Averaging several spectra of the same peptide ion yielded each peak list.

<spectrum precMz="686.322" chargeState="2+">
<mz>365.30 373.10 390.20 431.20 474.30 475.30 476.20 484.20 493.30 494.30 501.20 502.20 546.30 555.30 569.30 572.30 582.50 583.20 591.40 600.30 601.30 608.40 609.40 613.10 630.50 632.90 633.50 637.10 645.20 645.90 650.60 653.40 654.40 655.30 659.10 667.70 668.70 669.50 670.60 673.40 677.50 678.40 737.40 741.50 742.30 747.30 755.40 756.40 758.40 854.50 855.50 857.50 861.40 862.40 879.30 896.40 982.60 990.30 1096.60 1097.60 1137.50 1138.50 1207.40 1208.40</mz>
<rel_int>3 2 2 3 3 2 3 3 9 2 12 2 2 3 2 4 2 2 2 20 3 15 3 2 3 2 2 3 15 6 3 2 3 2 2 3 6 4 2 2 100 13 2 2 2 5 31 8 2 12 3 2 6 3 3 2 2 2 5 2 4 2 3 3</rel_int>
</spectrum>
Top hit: QM(+15.99)NQVFDQFAK
Certainty: 0.99
PTMs: oxidation on M2
Monoisotopic mass: 1370.6289 Da
Intensity explained: 66%
Cleavages seen: 6 of 10
Protein match: Monothiol glutaredoxin-4 (grx4, O74790)
Position in protein: 37-47
Stretches of unproven order: Q1-M2, N3-Q4, F9-K11
Identified fragments:
y3	365.30
y4	493.30
y4 isotope	494.30
b4-NH3	501.20
b4-NH3 isotope	502.20
b5-NH3	600.30
b5-NH3 isotope	601.30
y5	608.40
y5 isotope	609.40
precursor-H2O^2	677.50
b6-NH3	747.30
y6	755.40
y6 isotope	756.40
y7	854.50
y7 isotope	855.50
b7-H2O	861.40
b7	879.30
y9	1096.60
y9 isotope	1097.60
b9-NH3	1137.50
b9-NH3 isotope	1138.50

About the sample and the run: The biological material was derived from Schizosaccharomyces pombe. Fragmentation type: CID. Fragment m/z values are accurate only to about 0.5.